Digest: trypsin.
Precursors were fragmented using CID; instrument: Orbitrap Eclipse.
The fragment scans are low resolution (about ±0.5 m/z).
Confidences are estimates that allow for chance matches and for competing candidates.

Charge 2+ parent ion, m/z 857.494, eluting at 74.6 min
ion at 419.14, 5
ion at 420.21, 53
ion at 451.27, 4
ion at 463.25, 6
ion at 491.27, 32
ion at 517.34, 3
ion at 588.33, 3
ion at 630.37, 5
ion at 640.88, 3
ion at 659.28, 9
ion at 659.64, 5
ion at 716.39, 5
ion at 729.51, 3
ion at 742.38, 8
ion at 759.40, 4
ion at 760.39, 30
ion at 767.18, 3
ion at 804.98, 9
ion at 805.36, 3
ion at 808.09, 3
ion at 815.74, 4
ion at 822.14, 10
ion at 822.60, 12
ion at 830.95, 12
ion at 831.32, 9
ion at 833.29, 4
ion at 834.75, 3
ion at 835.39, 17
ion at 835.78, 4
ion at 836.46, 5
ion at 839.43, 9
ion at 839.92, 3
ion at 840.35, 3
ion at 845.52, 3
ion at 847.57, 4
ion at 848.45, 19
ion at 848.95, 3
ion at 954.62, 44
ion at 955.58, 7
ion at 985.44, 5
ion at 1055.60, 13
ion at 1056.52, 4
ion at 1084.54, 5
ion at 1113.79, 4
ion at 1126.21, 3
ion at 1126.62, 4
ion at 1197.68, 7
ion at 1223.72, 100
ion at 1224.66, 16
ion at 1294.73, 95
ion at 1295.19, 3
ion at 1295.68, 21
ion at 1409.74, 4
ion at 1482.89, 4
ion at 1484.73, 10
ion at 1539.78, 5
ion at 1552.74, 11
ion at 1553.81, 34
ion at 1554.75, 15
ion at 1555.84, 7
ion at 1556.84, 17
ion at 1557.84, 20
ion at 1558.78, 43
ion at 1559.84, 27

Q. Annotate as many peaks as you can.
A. 517.34 is y5, 630.37 is y6 +L, 729.51 is y7 +V, 954.62 is y10 +PGA, 1055.60 is y11 +T, 1126.62 is y12 +A, 1223.72 is y13 +P, 1294.73 is y14 +A, 420.21 is b1 +[TMTpro]-D, 491.27 is b2 +A, 588.33 is b3 +P, 659.28 is b4 +A, 760.39 is b5 +T, 985.44 is b8 +PGA, 1084.54 is b9 +V, 1197.68 is b10 +L, 1482.89 is b13 +TLA, 1539.78 is b14 +G, 742.38 is b5-H2O, 839.43 is b6-H2O, 463.25 is a2, 848.45 is prec-H2O++, 955.58 is y10 iso1, 1056.52 is y11 iso1, 1224.66 is y13 iso1

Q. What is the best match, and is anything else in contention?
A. [TMTpro]-DAPATPGAVLTLAGR (confident)

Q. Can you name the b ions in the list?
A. b1, b2, b3, b4, b5, b8, b9, b10, b13 and b14.